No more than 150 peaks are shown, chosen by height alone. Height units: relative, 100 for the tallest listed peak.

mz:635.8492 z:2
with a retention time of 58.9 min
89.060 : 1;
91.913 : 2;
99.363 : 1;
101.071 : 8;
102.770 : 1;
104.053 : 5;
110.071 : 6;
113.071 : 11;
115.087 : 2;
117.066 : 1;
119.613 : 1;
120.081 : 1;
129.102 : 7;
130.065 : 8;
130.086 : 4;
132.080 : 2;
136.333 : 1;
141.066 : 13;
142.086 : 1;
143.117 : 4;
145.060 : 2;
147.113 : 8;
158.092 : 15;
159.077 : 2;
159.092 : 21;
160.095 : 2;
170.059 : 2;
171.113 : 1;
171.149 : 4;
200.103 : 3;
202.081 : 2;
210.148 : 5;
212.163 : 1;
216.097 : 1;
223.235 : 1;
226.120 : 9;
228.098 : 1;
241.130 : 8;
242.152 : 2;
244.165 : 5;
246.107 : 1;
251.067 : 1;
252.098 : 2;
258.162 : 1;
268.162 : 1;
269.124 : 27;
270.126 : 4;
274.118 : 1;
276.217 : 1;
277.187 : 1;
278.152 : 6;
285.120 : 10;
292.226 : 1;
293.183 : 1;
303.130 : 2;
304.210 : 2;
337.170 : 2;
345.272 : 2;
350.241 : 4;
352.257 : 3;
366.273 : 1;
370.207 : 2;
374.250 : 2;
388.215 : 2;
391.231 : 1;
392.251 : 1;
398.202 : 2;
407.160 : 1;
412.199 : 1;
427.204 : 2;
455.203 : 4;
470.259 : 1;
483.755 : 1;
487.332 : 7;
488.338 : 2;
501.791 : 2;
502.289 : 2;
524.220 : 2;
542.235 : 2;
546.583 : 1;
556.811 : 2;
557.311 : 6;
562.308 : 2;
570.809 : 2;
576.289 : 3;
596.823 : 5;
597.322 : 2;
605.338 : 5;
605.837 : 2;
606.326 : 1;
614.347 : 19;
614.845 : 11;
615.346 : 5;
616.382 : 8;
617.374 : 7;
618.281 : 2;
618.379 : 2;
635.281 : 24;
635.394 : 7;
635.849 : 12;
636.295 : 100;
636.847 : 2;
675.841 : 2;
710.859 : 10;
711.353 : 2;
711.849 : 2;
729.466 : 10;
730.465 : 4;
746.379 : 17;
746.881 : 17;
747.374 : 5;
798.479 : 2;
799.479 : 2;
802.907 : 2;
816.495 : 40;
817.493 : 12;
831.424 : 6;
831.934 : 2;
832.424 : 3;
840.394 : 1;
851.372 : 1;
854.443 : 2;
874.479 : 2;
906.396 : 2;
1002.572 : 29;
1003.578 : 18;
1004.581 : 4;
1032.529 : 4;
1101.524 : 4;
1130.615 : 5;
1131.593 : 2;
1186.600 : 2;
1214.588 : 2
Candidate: [+43.0058]-PQWSLELARK
Confidence in the match: firm
Modifications: carbamylation on the N-terminus
Elemental formula: C57H91N17O16
Theoretical neutral mass: 1269.6830 Da
Share of listed intensity explained: 39%
Protein match: Transcription initiation factor TFIID subunit 2 (TAF2, Q6P1X5)
Matched peaks:
- imm Q, 101.071
- a1+, 113.071
- y1-H2O+, 129.102
- y1-NH3+, 130.086
- b1+, 141.066
- y1+, 147.113
- imm W, 159.092
- imm W isotope, 160.095
- a2+, 241.130
- b2-NH3+, 252.098
- b2+, 269.124
- b2+ isotope, 270.126
- internal WS, 274.118
- y3+, 374.250
- a3+, 427.204
- b3+, 455.203
- y4+, 487.332
- y4+ isotope, 488.338
- y8++, 501.791
- y8++ isotope, 502.289
- b4-H2O+, 524.220
- b4+, 542.235
- y9-H2O++, 556.811
- y9-NH3++, 557.311
- y5+, 616.382
- parent++, 635.849
- y6+, 729.466
- y6+ isotope, 730.465
- y7-H2O+, 798.479
- y7+, 816.495
- y7+ isotope, 817.493
- y8+, 1002.572
- y8+ isotope, 1003.578
- y8+ 2nd isotope, 1004.581

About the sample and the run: Sample source (organism): Homo sapiens. Sample details: strain: U2OS; extract: His10-SUMO-2 conjugate purification (denaturing). The protease here was trypsin. Which fragmentation method? HCD.